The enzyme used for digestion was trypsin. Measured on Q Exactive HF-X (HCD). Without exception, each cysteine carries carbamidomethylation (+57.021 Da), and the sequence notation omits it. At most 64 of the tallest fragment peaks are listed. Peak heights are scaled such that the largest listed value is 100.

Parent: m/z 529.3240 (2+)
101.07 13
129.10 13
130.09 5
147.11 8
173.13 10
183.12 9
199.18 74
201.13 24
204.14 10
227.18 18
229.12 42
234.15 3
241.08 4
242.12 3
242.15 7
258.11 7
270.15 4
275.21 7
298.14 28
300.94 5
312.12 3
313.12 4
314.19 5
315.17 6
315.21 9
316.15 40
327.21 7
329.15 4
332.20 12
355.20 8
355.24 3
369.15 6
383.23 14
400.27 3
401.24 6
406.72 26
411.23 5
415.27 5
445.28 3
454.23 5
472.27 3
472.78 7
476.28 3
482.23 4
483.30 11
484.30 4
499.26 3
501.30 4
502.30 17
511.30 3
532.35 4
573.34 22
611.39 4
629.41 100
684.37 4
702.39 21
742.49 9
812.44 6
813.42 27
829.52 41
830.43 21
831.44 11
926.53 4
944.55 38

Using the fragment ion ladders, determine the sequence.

The uncharged mass of the precursor at m/z 529.3240 (2+) is 1056.633 Da.

y ladder, read from the C-terminal end, beginning with water plus a proton (19.018):
y1 147.11: +128.09 = K
y2 275.21: +128.10 = K
y ion 532.35: +257.14 = perhaps E + K, or R + T (order unknown)
y ion 629.41: +97.06 = P
y ion 742.49: +113.08 = L/I
y ion 829.52: +87.03 = S
y ion 944.55: +115.03 = D
Gap between the last y ion and the whole peptide (MH+): 113.09 = L/I

With a proton (1.007) as the starting point, the b ladder from the N-terminus reads:
b2 229.12: +228.11 = perhaps D + L/I, or E + V, or M + P (order unknown)
b3 316.15: +87.03 = S

Putting the steps together: LDSLP<gap 257.14>KK. This is not a full sequence. L = Leu or Ile.

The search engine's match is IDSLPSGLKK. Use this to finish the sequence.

257.14 = SGL (calculated 257.138)
Total: 1056.618 Da calculated, 1056.633 Da from the precursor.

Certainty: firm, 99%
Assigned peaks:
| m/z | ion |
|---|---|
| 129.10 | y1-H2O+ |
| 130.09 | y1-NH3+ |
| 147.11 | y1+ |
| 201.13 | a2+ |
| 229.12 | b2+ |
| 242.12 | internal PSG |
| 275.21 | y2+ |
| 298.14 | b3-H2O+ |
| 315.21 | y6++ |
| 316.15 | b3+ |
| 411.23 | b4-H2O+ |
| 415.27 | y8++ |
| 472.78 | y9++ |
| 483.30 | internal PSGLK |
| 532.35 | y5+ |
| 611.39 | y6-H2O+ |
| 629.41 | y6+ |
| 742.49 | y7+ |
| 829.52 | y8+ |
| 944.55 | y9+ |
Probable co-eluting peptide: LIQEAGLQGK [z=2] - y2+ 204.14, b2+ 227.18, y3+ 332.20, b3+ 355.24, y5+ 502.30, y6+ 573.34, y7+ 702.39